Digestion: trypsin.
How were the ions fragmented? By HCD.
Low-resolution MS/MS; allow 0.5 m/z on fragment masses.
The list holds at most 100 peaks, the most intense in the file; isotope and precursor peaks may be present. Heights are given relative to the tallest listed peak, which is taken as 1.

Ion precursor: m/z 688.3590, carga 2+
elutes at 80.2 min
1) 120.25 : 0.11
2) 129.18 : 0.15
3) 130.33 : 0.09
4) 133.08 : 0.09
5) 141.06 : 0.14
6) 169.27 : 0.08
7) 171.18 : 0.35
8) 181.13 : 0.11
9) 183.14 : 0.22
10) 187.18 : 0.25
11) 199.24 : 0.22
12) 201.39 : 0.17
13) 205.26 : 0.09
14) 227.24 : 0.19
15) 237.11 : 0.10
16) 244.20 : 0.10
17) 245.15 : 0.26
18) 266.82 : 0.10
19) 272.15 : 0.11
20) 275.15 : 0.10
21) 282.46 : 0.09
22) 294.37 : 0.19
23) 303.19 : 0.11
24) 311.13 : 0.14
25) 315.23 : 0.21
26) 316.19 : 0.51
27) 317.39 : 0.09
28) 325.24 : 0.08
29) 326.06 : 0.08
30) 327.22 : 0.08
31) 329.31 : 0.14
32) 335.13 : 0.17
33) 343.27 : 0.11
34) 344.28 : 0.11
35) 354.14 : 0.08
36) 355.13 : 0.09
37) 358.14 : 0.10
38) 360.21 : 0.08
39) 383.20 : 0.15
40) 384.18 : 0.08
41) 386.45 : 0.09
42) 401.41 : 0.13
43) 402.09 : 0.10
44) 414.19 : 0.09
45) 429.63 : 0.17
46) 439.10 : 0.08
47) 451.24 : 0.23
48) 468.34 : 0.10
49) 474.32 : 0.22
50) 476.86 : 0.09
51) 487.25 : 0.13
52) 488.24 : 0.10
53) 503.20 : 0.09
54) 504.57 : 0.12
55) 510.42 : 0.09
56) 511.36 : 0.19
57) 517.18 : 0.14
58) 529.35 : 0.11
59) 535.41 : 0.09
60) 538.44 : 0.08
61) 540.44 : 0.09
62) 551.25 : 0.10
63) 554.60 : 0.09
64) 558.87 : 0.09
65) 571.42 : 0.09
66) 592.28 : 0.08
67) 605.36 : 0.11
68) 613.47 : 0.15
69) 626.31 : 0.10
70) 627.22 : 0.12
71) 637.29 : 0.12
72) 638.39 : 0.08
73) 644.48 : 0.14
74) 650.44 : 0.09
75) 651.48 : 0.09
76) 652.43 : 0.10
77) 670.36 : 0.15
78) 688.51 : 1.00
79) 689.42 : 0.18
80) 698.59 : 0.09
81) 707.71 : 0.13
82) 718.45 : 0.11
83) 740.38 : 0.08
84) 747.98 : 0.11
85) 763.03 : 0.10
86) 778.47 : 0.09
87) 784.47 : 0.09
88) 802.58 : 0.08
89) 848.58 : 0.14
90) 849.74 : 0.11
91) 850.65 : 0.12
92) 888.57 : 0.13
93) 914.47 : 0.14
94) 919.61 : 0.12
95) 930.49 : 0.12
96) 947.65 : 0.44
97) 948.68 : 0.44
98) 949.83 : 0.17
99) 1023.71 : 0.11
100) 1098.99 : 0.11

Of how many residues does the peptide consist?
A total of 12 residues.

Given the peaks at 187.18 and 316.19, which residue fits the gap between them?
Gap of 129.01 observed, consistent with residue mass 129.04 for glutamate (E).

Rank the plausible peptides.
ADELPTVVQEFK, probability 0.99

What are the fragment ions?
imm F = 120.25, y1-18 = 129.18, b2-18 = 169.27, b2 = 187.18, y2 = 294.37, b3 = 316.19, y8(2+) = 474.32, y4 = 551.25, y5 = 650.44, y7 = 850.65, y8 = 947.65